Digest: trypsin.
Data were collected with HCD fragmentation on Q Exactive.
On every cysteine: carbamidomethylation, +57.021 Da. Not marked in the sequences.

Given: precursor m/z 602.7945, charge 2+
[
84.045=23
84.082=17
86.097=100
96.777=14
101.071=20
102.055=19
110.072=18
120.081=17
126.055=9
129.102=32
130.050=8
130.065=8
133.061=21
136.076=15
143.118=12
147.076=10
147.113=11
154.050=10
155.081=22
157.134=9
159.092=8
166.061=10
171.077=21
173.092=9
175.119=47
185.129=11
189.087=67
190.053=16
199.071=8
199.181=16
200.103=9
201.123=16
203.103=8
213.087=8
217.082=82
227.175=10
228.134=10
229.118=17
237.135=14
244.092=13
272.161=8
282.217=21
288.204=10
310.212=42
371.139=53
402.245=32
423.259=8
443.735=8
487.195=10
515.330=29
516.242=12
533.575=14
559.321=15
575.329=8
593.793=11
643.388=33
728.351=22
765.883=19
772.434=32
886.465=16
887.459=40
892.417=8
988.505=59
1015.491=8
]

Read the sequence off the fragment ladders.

From precursor m/z 602.7945 and charge 2+, the neutral mass comes to 1203.574 Da.

Here is the y series, read from the C-terminus and starting from water plus a proton (19.018):
y1 175.119: +156.101 = R
y2 288.204: +113.085 = L/I
y3 402.245: +114.041 = N
y4 515.330: +113.085 = L/I
y5 643.388: +128.058 = Q
y6 772.434: +129.046 = E
y7 887.459: +115.025 = D
y8 988.505: +101.046 = T
Mass difference, last y ion to MH+: 216.08 = a gap consistent with D + T, or E + S

Result: <gap 216.08>TDEQLNLR, incomplete where a mass is shown. Any L could be I.

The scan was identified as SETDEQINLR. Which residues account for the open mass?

216.08 = SE (calculated 216.075)
Whole peptide: calculated 1203.573 Da, measured 1203.574.

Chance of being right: 99%
Peak annotations:
immonium E-H2O: 84.045
immonium L/I: 86.097
immonium Q: 101.071
immonium E: 102.055
y1: 175.119
a2: 189.087
b2-H2O: 199.071
b2: 217.082
internal-IN: 228.134
y2: 288.204
y3: 402.245
y4: 515.330
precursor-H2O^2: 593.793
y5: 643.388
y6: 772.434
y7: 887.459
y8: 988.505